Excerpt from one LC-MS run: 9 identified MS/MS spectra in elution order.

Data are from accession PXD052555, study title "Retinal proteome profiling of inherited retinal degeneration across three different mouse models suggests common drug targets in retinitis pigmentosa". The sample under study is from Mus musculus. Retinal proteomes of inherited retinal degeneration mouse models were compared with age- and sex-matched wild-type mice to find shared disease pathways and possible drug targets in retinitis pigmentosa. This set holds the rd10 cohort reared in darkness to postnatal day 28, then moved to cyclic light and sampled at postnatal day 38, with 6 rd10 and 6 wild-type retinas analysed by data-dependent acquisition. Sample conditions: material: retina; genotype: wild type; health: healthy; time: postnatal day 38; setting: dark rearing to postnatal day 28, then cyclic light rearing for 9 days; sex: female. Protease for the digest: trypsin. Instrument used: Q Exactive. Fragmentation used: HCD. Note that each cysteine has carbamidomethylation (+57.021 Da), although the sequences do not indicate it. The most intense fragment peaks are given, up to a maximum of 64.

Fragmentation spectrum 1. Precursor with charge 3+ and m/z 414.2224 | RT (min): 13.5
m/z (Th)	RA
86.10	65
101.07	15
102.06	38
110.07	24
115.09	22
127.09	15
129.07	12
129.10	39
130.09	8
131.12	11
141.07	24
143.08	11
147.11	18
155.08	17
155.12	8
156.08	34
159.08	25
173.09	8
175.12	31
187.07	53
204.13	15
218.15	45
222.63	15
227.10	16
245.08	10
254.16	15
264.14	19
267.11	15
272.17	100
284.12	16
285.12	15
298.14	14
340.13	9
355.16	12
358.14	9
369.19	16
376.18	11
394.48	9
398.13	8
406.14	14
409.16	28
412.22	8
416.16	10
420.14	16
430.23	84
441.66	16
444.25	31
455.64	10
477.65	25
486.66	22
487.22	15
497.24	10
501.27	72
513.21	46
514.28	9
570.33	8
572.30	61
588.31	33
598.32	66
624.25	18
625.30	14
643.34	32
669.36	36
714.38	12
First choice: KTEAPAAAGPEAK
Assignment confidence: 99%
Assigned peaks:
102.06 imm E
129.10 y1-H2O
130.09 y1-NH3
147.11 y1
218.15 y2
222.63 y4++
264.14 b5++
284.12 internal GPE
298.14 internal EAP
355.16 internal AGPE
412.22 b4-H2O
430.23 b4
444.25 y4
501.27 y5
570.33 a6
572.30 y6
598.32 b6
643.34 y7
669.36 b7
714.38 y8

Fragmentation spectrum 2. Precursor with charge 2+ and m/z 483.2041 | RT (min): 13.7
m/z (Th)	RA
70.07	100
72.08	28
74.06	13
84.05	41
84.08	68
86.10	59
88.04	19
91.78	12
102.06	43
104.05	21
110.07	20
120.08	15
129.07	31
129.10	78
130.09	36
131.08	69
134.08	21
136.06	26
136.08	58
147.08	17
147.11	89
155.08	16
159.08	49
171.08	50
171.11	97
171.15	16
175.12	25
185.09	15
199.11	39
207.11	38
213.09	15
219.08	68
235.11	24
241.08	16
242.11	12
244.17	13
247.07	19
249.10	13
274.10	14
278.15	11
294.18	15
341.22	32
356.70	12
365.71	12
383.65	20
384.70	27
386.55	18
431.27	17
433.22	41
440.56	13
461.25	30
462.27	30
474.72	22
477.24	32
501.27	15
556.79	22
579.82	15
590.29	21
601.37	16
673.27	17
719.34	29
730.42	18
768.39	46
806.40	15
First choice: DMEEASQR
Assignment confidence: 90%
Assigned peaks:
84.05 imm E-H2O
88.04 a1
102.06 imm E
104.05 imm M
175.12 y1
219.08 a2
247.07 b2
461.25 y4
590.29 y5
719.34 y6

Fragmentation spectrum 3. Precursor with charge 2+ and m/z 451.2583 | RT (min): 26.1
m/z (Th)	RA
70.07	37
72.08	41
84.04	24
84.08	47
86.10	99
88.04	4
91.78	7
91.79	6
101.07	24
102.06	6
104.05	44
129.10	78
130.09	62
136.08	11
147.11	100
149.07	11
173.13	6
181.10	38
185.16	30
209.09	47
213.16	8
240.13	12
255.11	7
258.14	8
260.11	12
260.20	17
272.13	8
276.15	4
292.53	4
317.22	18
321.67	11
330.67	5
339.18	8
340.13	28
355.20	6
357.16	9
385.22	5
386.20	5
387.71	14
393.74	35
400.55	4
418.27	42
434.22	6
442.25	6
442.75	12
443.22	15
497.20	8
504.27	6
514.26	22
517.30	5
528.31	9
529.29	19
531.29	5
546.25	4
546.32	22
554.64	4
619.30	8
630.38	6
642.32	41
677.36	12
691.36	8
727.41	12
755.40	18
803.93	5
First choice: DRLEQLK
Assignment confidence: 98%
Assigned peaks:
84.04 imm E-H2O
84.08 imm K-NH3
86.10 imm L/I
88.04 a1
101.07 imm Q
102.06 imm E
129.10 y1-H2O
130.09 y1-NH3
147.11 y1
255.11 b2-NH3
260.20 y2
272.13 b2
321.67 b5++
385.22 b3
393.74 y6++
442.25 precursor-H2O++
442.75 precursor-NH3++
514.26 b4
517.30 y4
630.38 y5
642.32 b5
727.41 a6
755.40 b6

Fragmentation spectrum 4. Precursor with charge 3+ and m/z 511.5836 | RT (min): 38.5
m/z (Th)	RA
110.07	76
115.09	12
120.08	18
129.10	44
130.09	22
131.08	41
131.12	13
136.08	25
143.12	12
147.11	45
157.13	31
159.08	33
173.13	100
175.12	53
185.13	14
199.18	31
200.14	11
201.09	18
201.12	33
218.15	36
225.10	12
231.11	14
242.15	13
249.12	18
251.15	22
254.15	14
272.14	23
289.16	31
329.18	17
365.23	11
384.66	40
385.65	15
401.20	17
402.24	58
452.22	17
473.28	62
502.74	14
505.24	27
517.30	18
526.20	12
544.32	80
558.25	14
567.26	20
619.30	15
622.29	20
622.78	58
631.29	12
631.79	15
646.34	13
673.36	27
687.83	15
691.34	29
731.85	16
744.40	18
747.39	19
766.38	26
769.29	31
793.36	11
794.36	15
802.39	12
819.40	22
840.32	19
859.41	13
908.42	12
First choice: ASLQETHFDSAQAK
Assignment confidence: 99%
Assigned peaks:
110.07 imm H
120.08 imm F
129.10 y1-H2O
130.09 y1-NH3
131.08 a2
147.11 y1
159.08 b2
200.14 y2-H2O
201.12 y2-NH3
218.15 y2
254.15 b3-H2O
329.18 y3-NH3
452.22 y8++
502.74 y9++
558.25 y10-H2O++
567.26 y10++
619.30 y6
622.29 y11-H2O++
622.78 y11-NH3++
631.29 y11++
631.79 y11++ M+1
687.83 y12++
766.38 y7

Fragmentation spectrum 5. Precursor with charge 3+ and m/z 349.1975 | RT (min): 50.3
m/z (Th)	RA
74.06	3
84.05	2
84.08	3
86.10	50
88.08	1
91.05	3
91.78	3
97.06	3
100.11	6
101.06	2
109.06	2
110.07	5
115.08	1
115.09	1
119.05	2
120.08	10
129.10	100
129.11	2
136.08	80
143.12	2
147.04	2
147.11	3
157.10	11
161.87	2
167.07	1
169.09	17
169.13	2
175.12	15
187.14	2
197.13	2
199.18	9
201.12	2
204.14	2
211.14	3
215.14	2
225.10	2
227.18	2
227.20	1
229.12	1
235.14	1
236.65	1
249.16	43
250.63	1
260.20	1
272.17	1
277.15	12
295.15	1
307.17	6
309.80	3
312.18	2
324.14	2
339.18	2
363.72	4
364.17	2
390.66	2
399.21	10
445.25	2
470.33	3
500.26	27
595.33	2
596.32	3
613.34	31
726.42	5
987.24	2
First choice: GVYLLTSHR
Assignment confidence: 99%
Assigned peaks:
74.06 imm T
86.10 imm L/I
110.07 imm H
129.10 a2
129.11 imm R
136.08 imm Y
157.10 b2
175.12 y1
187.14 internal LT-CO
197.13 internal LT-H2O
199.18 internal LL-CO
215.14 internal LT
225.10 internal SH
227.18 internal LL
249.16 internal YL-CO
250.63 y4++
277.15 internal YL
295.15 y2-NH3
307.17 y5++
312.18 y2
363.72 y6++
399.21 y3
445.25 y7++
500.26 y4
595.33 y5-H2O
613.34 y5
726.42 y6

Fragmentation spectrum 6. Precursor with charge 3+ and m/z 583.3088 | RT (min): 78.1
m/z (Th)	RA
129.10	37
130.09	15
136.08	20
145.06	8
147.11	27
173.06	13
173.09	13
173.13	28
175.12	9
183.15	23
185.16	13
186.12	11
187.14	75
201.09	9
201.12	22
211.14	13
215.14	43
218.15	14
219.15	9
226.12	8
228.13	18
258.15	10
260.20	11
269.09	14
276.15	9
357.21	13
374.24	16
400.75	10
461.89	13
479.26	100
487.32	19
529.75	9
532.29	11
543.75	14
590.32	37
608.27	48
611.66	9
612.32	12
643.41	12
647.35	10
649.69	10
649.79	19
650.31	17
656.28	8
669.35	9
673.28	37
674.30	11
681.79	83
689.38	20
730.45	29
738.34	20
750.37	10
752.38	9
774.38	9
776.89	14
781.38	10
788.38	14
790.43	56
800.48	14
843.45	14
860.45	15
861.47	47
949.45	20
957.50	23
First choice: TLLGSSDNVATVSNIEK
Assignment confidence: 99%
Assigned peaks:
129.10 y1-H2O
130.09 y1-NH3
147.11 y1
187.14 a2
215.14 b2
258.15 y2-H2O
276.15 y2
590.32 y5
689.38 y6
788.38 b8
790.43 y7
843.45 y8-H2O
861.47 y8
Probably co-isolated: TREGNDLYHEM[Oxidation]IESGVINLK (4+, m/z 584.29): y2 260.20, y3 374.24, y4 487.32, y6 643.41, y7 730.45

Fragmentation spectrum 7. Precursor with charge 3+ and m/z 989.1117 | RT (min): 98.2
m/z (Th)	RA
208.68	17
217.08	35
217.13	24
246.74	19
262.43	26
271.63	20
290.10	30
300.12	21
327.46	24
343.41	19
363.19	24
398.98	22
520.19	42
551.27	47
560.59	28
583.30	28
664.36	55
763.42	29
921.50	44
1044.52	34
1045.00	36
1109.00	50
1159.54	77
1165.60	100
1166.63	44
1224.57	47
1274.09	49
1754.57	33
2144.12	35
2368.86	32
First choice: SDSETQTENSDREFSSPFSAVISTSEK
Assignment confidence: 90%
Assigned peaks:
217.08 internal SE
290.10 b3
363.19 y3
520.19 b5
551.27 y5
583.30 y11++
664.36 y6
763.42 y7
921.50 y9
1044.52 y19++
1109.00 y20++
1159.54 y21++
1165.60 y11
1274.09 y23++

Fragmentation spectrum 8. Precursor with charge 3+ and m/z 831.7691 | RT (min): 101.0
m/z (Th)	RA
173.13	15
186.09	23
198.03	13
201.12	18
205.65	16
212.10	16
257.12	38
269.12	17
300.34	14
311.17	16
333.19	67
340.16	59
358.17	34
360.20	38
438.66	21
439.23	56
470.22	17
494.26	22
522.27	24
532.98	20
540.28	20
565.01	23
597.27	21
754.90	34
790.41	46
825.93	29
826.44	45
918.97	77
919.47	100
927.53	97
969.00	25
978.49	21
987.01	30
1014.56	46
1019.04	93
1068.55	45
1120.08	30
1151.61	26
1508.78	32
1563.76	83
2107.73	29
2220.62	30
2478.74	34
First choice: AGQTVTVWAAGAGATHSPPSTLVWK
Assignment confidence: 90%
Assigned peaks:
173.13 internal TV-CO
186.09 internal GQ
201.12 internal TV
257.12 b3
333.19 y2
340.16 b4-H2O
358.17 b4
439.23 b5-H2O
540.28 b6-H2O
754.90 y15++
790.41 y16++
825.93 y17++
826.44 y17++ M+1
918.97 y18++
919.47 y18++ M+1
927.53 y8
1014.56 y9
1019.04 y20++
1151.61 y10
1508.78 y15

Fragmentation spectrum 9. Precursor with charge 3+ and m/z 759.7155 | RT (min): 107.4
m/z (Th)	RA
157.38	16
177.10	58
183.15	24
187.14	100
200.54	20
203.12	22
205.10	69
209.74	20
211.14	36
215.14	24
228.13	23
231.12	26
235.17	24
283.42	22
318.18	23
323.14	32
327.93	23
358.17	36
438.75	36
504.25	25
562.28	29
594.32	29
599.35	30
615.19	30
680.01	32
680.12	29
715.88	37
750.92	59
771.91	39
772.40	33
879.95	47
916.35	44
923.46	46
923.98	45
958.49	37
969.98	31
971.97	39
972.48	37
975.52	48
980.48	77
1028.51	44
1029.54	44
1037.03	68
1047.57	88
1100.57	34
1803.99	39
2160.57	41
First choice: GFLNSSELSELAAGPDREGSLK
Assignment confidence: 90%
Assigned peaks:
177.10 a2
205.10 b2
318.18 b3
771.91 y15++
879.95 y17++
923.46 y18++
958.49 y9
971.97 y19-NH3++
980.48 y19++
1028.51 y20-NH3++
1029.54 y10
1037.03 y20++
1100.57 y11